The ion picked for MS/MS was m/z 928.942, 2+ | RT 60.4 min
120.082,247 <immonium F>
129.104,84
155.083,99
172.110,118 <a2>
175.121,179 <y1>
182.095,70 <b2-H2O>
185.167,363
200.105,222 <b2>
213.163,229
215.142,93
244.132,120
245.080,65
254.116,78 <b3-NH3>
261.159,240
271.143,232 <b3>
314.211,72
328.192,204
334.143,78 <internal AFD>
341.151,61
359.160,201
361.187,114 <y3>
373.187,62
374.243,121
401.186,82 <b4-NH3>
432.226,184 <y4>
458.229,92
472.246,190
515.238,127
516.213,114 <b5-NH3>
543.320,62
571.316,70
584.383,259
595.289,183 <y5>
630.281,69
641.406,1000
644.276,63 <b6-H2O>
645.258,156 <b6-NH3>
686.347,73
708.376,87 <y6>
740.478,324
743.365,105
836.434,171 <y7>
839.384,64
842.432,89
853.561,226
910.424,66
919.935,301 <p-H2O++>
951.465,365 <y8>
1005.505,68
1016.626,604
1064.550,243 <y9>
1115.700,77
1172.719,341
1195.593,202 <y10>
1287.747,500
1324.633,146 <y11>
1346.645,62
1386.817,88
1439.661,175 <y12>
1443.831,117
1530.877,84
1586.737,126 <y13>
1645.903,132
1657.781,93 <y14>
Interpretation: QAAFDEMIDQLYAADR
Estimated confidence: very strong, 99%
Alternative assignments: -
Modifications: none
Chemical formula: C80H121N21O28S
Looks chimeric with: VLDSGVDGVYLVGPLLNK, 2+, precursor 929.53. Ions: 213.163 (b2); 261.159 (y2); 328.192 (b3); 374.243 (y3); 472.246 (b5); 571.316 (b6); 584.383 (y5); 641.406 (y6); 686.347 (b7); 740.478 (y7); 743.365 (b8); 842.432 (b9); 853.561 (y8); 1005.505 (b10); 1016.626 (y9); 1115.700 (y10); 1172.719 (y11); 1287.747 (y12); 1386.817 (y13); 1443.831 (y14); 1530.877 (y15); 1645.903 (y16)

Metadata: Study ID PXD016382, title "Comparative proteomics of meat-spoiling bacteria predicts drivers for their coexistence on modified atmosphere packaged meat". Sample conditions: material: bacterial cells; medium: meat simulation medium; time: exponential growth phase. Digestion: trypsin. Instrument: Q Exactive HF-X (fragmentation by HCD).